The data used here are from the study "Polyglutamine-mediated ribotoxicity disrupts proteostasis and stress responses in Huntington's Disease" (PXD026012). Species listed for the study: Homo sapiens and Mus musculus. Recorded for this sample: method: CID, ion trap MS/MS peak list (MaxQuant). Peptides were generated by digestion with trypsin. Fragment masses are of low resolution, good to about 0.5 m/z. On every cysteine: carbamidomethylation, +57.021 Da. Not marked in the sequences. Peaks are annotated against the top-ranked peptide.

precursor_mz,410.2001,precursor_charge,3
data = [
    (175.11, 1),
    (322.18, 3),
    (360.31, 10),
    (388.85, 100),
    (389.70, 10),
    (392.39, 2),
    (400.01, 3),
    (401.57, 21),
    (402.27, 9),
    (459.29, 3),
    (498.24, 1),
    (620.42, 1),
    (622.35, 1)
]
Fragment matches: 175.11 = y1, 459.29 = b8^2+
Call: [Carbamyl]-NENM[Oxidation]AKGLHR, 25%
Neutral mass: 1227.578 Da